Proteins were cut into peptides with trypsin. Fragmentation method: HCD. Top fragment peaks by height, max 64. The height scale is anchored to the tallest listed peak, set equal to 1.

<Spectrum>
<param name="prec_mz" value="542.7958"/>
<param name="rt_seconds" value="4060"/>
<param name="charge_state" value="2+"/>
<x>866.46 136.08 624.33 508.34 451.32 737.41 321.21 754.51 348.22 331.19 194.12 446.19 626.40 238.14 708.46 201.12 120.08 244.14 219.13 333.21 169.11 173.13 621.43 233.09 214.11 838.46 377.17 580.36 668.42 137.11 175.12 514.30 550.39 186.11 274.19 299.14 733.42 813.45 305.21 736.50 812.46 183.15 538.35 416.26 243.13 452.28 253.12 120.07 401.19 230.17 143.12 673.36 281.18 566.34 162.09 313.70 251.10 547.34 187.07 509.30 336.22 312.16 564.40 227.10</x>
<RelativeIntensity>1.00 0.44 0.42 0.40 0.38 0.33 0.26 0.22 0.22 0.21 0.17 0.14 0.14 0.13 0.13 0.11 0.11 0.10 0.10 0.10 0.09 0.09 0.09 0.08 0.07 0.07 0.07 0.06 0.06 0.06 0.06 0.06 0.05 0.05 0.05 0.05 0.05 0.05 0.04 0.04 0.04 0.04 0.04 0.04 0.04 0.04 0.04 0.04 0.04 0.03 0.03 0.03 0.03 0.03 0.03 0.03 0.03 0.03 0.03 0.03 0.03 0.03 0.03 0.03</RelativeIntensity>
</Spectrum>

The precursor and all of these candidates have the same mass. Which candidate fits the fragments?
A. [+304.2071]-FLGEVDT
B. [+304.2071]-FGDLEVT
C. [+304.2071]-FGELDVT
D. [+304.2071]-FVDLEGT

Option B, [+304.2071]-FGDLEVT.

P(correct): 95%
Annotated peaks: 120.07: y1, 120.08: immonium F, 201.12: y2-H2O, 219.13: y2, 305.21: whole tag, 452.28: b1, 509.30: b2, 624.33: b3, 737.41: b4, 838.46: a5, 866.46: b5